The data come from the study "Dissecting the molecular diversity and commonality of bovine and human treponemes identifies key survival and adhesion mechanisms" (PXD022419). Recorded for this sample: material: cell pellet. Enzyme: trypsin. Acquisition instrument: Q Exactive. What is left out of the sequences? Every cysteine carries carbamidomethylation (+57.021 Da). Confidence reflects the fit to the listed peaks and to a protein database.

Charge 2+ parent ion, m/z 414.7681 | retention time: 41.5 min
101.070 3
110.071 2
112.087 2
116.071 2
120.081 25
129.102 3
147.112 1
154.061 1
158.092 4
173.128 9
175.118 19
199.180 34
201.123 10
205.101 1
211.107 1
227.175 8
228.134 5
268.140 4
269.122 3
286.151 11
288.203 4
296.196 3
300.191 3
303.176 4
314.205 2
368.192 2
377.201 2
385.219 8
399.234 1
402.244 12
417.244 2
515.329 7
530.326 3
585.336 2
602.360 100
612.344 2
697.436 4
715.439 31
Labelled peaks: 101.070 = Imm-Q, 112.087 = Imm-R-NH3, 158.092 = y1-NH3, 173.128 = LS-CO internal, 175.118 = y1, 199.180 = a2, 201.123 = LS internal, 227.175 = b2, 228.134 = VQ internal, 286.151 = y2-NH3, 296.196 = b3-H2O, 300.191 = SIV internal, 303.176 = y2, 314.205 = b3, 385.219 = y3-NH3, 402.244 = y3, 515.329 = y4, 585.336 = y5-NH3, 602.360 = y5, 697.436 = y6-H2O, 715.439 = y6
Top candidate: ILSIVQR [firm, 99%]
Modifications: none | Elemental formula: C37H69N11O10 | Calculated monoisotopic mass: 827.5229 Da | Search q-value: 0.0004 | Protein: Beta sliding clamp (HMPREF9195_00790, A0AA87TFA2) | Measured neutral mass: 827.522 Da | Stretches of unproven order: none